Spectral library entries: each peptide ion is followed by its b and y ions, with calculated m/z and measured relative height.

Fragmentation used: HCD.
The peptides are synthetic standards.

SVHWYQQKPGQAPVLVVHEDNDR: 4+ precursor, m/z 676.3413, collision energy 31
- 175.119;24 y1
- 187.108;4 b2
- 324.167;71 b3
- 393.162;55 y6++
- 404.189;18 y3
- 442.696;22 y7++
- 492.231;7 y8++
- 510.246;28 b4
- 519.216;21 y4
- 548.773;8 y9++
- 549.281;37 y15+++
- 591.980;5 y16+++
- 598.307;3 y10++
- 646.833;40 y11++
- 648.258;52 y5
- 673.309;21 b5
- 677.352;45 y18+++
- 682.352;16 y12++
- 705.849;17 b12++
- 731.706;23 y19+++
- 746.381;4 y13++
- 774.892;14 y14++
- 785.317;83 y6
- 793.733;27 y20+++
- 801.368;22 b6
- 803.910;20 b14++
- 823.418;100 y15++
- 839.419;13 y21+++
- 860.452;18 b15++
- 884.386;54 y7
- 887.466;8 y16++
- 909.986;12 b16++
- 929.426;24 b7
- 959.520;3 b17++
- 983.454;26 y8
- 1057.521;6 b8
- 1096.538;13 y9
- 1195.607;4 y10
- 1211.596;2 b10
- 1292.659;30 y11
- 1363.696;5 y12
- 1410.691;3 b12

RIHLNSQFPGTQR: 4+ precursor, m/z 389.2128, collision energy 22
- 175.119;5 y1
- 202.616;1 y3++
- 204.129;1 b3++
- 270.192;1 b2
- 279.653;47 y5++
- 283.828;1 b7+++
- 303.178;6 y2
- 317.693;16 b5++
- 353.188;1 y6++
- 361.209;17 b6++
- 404.225;15 y3
- 407.251;7 b3
- 425.238;100 b7++
- 461.247;57 y4
- 498.772;29 b8++
- 520.335;5 b4
- 558.299;80 y5
- 634.378;3 b5
- 705.368;1 y6
- 721.410;7 b6
- 849.469;12 b7

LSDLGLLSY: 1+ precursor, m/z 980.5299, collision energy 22
- 182.081;1 y1
- 201.123;1 b2
- 269.113;3 y2
- 316.150;3 b3
- 382.197;3 y3
- 429.234;4 b4
- 486.256;21 b5
- 495.281;5 y4
- 552.303;9 y5
- 599.340;98 b6
- 665.387;6 y6
- 712.424;100 b7
- 780.414;4 y7
- 799.456;42 b8
- 867.446;1 y8

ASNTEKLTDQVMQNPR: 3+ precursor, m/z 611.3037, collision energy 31
- 159.076;11 b2
- 175.119;12 y1
- 257.640;2 y4++
- 272.172;17 y2
- 273.119;2 b3
- 323.160;8 y5++
- 374.167;4 b4
- 386.215;19 y3
- 480.735;4 b9++
- 514.273;47 y4
- 544.761;5 y9++
- 544.765;5 b10++
- 645.314;100 y5
- 665.351;6 y11++
- 729.872;4 y12++
- 744.382;34 y6
- 744.389;34 b7
- 780.396;7 y13++
- 829.396;2 b15++
- 837.417;8 y14++
- 845.436;6 b8
- 872.441;14 y7
- 880.933;3 y15++
- 960.463;10 b9
- 987.468;7 y8
- 1088.515;20 y9
- 1088.522;20 b10
- 1201.599;7 y10

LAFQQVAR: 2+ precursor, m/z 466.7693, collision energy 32
- 175.119;72 y1
- 185.128;48 b2
- 246.156;16 y2
- 301.174;4 y5++
- 332.197;4 b3
- 345.224;19 y3
- 374.709;20 y6++
- 410.227;3 y7++
- 460.255;9 b4
- 473.283;76 y4
- 588.314;3 b5
- 601.342;70 y5
- 748.410;100 y6
- 758.420;12 b7
- 819.447;47 y7

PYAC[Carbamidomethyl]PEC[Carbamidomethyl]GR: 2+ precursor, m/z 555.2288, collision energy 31
- 175.119;5 y1
- 232.140;1 y2
- 261.123;38 b2
- 309.637;1 y5++
- 332.160;22 b3
- 389.652;7 y6++
- 392.171;5 y3
- 492.191;12 b4
- 506.702;3 y8++
- 521.214;3 y4
- 618.266;74 y5
- 778.297;37 y6
- 849.334;100 y7
- 1012.398;39 y8

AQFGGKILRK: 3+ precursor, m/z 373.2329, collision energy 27
- 147.113;2 y1
- 200.103;18 b2
- 265.195;2 y4++
- 303.214;3 y2
- 329.242;3 y5++
- 357.753;8 y6++
- 386.264;31 y7++
- 416.298;12 y3
- 459.798;100 y8++
- 523.827;9 y9++
- 529.382;18 y4
- 657.477;2 y5
- 714.498;4 y6
- 771.520;9 y7
- 918.588;1 y8

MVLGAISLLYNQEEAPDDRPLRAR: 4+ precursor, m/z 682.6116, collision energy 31
- 175.119;6 y1
- 231.116;100 b2
- 246.156;1 y2
- 256.837;2 y6+++
- 295.179;2 y7+++
- 306.701;5 y5++
- 344.200;10 b3
- 365.872;1 y9+++
- 384.751;32 y6++
- 389.551;2 y10+++
- 401.222;5 b4
- 442.265;56 y7++
- 472.259;11 b5
- 475.580;1 y12+++
- 518.266;1 y13+++
- 548.305;13 y9++
- 556.280;5 y14+++
- 583.823;17 y10++
- 585.343;4 b6
- 610.634;11 y15+++
- 612.394;4 y5
- 648.344;38 y11++
- 672.375;3 b7
- 686.024;9 y17+++
- 712.866;19 y12++
- 715.035;30 y18+++
- 752.729;19 y19+++
- 768.495;4 y6
- 776.408;11 y20+++
- 776.895;12 y13++
- 785.459;3 b8
- 795.415;46 y21+++
- 828.097;5 b22+++
- 833.110;59 y22+++
- 833.916;25 y14++
- 866.133;6 y23+++
- 883.522;6 y7
- 915.448;47 y15++
- 971.990;29 y16++
- 1028.532;10 y17++
- 1072.048;31 y18++
- 1128.590;2 y19++
- 1164.109;2 y20++
- 1192.620;4 y21++